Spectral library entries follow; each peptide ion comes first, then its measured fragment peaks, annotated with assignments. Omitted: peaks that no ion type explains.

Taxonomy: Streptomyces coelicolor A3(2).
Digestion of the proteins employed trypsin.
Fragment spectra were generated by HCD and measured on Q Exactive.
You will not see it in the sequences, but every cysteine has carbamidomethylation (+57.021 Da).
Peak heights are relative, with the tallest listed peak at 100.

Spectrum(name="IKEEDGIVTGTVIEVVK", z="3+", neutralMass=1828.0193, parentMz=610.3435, x=np.array([129.101,130.085,131.081,147.112,159.075,173.127,183.111,185.163,201.122,213.158,215.137,229.116,240.132,242.111,242.184,243.132,246.179,258.143,260.122,286.137,342.200,345.247,369.174,371.226,387.185,413.752,415.179,441.268,474.288,482.257,500.268,587.372,615.292,672.313,686.439,757.402,767.387,785.397,826.496,844.506,884.466,927.543,945.554]), RelativeIntensity=np.array([100,25,10,37,17,29,14,16,32,13,11,10,37,20,13,44,31,16,10,18,39,24,17,15,12,9,12,11,30,11,16,52,11,34,23,15,11,45,9,32,11,15,30]), annotation=["y1-H2O+","y1-NH3+","internal TG-CO","y1+","internal TG","y3++","internal VT-H2O","internal IV-CO","internal VT","internal IV","internal IE-CO","internal EV","internal KE-H2O","internal TGT-H2O","b2+","internal IE","y2+","internal KE","internal TGT","internal DGI","internal VIE","y3+","internal KEE-H2O","b3+","internal KEE","y8-H2O++","internal EDGI","internal VIEV","y4+","b4-H2O+","b4+","y5+","b5+","b6+","y6+","a7+","b7-H2O+","b7+","y8-H2O+","y8+","b8+","y9-H2O+","y9+"])
Probability: 99%